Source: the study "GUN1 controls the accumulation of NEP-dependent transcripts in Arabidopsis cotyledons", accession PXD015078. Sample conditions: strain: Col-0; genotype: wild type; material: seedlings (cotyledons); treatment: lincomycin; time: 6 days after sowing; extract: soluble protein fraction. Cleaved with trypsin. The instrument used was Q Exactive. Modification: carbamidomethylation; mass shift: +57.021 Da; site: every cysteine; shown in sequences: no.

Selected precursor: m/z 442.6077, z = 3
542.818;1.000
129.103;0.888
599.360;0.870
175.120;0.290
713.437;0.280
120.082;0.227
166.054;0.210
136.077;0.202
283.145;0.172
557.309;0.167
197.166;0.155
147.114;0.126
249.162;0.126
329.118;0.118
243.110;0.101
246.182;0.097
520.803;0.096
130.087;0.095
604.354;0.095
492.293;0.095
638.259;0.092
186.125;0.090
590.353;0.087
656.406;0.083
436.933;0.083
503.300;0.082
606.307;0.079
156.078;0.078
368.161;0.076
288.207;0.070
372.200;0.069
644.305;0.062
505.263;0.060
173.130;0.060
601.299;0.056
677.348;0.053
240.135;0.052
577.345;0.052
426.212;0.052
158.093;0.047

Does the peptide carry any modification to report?
None.

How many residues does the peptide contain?
12 residues long.

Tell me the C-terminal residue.
R, arginine.

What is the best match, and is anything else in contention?
KITNRPLAGTVR
Match probability: 0.99
Next best: none close

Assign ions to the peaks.
y1 175.12
y5 503.30
y7 713.44
y9^2 492.29
y10^2 542.82
y11^2 599.36
y1-NH3 158.09
y11-H2O^2 590.35
prec-NH3^3 436.93
internal TNR 372.20

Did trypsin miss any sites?
The missed-cleavage count is 1, with no cut after K1.

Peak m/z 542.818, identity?
Peak at m/z 542.818, assigned y10^2: the last 10 residues (TNRPLAGTVR), charge 2+.

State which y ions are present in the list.
y1, y5, y7, y9, y10 and y11.